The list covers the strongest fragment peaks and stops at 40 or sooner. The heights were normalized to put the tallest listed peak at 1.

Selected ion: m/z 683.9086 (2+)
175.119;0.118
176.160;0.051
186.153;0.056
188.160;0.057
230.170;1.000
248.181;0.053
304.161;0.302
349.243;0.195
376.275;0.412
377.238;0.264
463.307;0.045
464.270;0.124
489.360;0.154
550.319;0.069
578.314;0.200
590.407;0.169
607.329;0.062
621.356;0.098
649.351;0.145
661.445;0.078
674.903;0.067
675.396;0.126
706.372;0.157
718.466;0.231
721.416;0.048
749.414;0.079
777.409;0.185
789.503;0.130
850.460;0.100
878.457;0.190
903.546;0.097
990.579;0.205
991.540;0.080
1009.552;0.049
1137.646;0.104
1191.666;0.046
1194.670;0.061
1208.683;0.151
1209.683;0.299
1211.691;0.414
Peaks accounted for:
376.275 y_1+
489.360 y_2+
590.407 y_3+
661.445 y_4+
718.466 y_5+
789.503 y_6+
903.546 y_7+
990.579 y_8+
377.238 b_1+
464.270 b_2+
578.314 b_3+
649.351 b_4+
706.372 b_5+
777.409 b_6+
878.457 b_7+
991.540 b_8+
349.243 a_1+
550.319 a_3+
621.356 a_4+
749.414 a_6+
850.460 a_7+
674.903 prec-H2O++
675.396 prec-NH3++
230.170 tag ion
Candidates, best first: {"(tmt)-FSNAGATLK(tmt)": 0.99}
Modifications: a TMT 6/10/11-plex tag on the N-terminus and a TMT 6/10/11-plex tag on K9; Chemical formula: C56[13C]8H105N13[15N]2O17; Monoisotopic mass: 1365.8022 Da; Intensity explained: 70%; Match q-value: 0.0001; From protein: Klaroid protein (koi, A0A0B4KEE4); Protein positions: 392-400; Species: Drosophila melanogaster; Measured neutral mass: 1365.803 Da

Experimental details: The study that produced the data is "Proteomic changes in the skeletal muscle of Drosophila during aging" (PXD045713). Sample organism: Drosophila melanogaster. Recorded for this sample: run type: fraction series; strain: w1118; material: thorax (skeletal muscle), male; mixed conditions: age 1 week and 8 weeks; fraction: 6. Proteolysis was carried out with trypsin. The measurements used Orbitrap Fusion as the mass spectrometer and HCD for fragmentation.